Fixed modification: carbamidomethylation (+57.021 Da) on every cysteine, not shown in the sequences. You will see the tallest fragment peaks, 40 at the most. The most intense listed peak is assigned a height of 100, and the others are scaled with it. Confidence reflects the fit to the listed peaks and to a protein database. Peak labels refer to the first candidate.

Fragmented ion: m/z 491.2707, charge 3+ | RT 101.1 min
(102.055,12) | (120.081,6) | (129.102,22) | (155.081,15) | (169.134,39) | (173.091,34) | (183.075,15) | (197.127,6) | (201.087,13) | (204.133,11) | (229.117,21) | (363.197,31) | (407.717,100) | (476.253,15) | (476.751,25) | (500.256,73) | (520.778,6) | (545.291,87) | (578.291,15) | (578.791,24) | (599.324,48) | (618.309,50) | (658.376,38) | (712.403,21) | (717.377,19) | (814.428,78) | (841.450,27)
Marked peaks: 204.133 y2 +GK | 618.309 y6 | 717.377 y7 +V | 814.428 y8 +P | 407.717 y8 2+ | 545.291 b5 | 658.376 b6 +I | 129.102 y1-H2O | 169.134 internal-PV-CO | 197.127 internal-PV | 229.117 internal-DL | 102.055 imm. E
Candidate: KSTDLIPVEEGVGK
Probability: 90%
Not ruled out: n/a
Intensity explained: 57%
Backbone bonds with an ion: 5 of 13
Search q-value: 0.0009
Source protein: Oxaloacetate decarboxylase (PP_1389, Q88N27)
Protein's organism: Pseudomonas putida
Neutral mass: 1470.790 Da
Residues whose order the peaks leave open: K1-L5, E9-V12, G13-K14
Further peaks fit a co-eluting peptide: EALDAQELVHSTR [z=3] - 201.087 b2 | 363.197 y3 | 500.256 y4 | 599.324 y5 | 712.403 y6 | 841.450 y7

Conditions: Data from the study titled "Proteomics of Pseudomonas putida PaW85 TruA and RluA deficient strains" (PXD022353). Species: Pseudomonas putida KT2440. Recorded for this sample: strain: PaW85 (KT2440 isogenic); material: whole cells; genotype: rluA deletion; medium: M9 glucose + casamino acids; time: mid-log phase. Protein cleavage by trypsin. The measurements were made on LTQ Orbitrap XL.